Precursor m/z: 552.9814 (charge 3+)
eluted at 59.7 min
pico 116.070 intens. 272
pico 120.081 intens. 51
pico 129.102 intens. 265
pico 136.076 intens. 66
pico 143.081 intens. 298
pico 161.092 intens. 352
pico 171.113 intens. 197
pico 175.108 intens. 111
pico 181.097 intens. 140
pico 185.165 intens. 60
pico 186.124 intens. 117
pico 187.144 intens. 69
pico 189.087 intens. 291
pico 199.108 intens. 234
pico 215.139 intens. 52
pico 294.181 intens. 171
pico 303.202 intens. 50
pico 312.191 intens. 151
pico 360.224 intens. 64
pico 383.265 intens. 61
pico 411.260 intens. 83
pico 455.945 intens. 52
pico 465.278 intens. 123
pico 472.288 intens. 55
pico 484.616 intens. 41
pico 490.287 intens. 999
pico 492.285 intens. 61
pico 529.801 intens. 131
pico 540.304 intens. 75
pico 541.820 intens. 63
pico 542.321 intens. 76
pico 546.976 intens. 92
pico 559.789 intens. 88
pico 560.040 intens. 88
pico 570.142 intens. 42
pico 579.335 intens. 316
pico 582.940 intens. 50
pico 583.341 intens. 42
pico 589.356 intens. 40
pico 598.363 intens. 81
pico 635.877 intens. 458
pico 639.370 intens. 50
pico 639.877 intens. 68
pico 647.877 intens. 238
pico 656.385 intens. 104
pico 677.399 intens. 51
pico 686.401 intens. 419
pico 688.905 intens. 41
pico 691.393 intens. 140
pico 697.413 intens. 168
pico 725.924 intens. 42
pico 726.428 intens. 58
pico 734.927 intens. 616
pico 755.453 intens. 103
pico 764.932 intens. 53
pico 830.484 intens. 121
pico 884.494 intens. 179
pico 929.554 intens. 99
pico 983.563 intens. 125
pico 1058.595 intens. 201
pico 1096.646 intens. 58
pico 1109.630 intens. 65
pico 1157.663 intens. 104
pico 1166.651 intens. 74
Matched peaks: y2 175.108; y3 303.202; y4 360.224; y6²⁺ 294.181; y8 830.484; y9 929.554; y9²⁺ 465.278; y10 1058.595; y10²⁺ 529.801; y11 1157.663; y11²⁺ 579.335; y12²⁺ 635.877; y13²⁺ 686.401; y14²⁺ 734.927; y14³⁺ 490.287; b2 189.087; y7-NH3 726.428; y13-H2O²⁺ 677.399; y14-H2O²⁺ 725.924; a2 161.092; precursor-H2O³⁺ 546.976; LG internal 171.113; TP-H2O internal 181.097; GK internal 186.124; TL-CO internal 187.144; TP internal 199.108; TL internal 215.139; PTL internal 312.191; PTLV internal 411.260; PTLVE internal 540.304; PTLVEV internal 639.370
Interpretation: STPTLVEVSRNLGKVG (0.99)
Modified residues: none | Monoisotopic mass: 1655.9206 Da | Error: +1.0 ppm | Explained intensity: 65% | Bonds covered: 11 of 15 | Precursor neutral mass: 1655.922 Da | Order not fixed by the main ion series: S1-T2, S9-R10, N11-L12, V15-G16

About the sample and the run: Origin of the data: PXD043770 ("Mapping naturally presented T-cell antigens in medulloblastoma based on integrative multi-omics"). Sample organism: Homo sapiens. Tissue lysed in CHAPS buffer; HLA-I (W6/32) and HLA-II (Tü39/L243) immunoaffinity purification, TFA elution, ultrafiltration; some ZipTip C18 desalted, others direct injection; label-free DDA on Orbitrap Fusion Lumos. The peptides were measured without protease digestion. How were the spectra acquired? On Orbitrap Fusion Lumos, using HCD.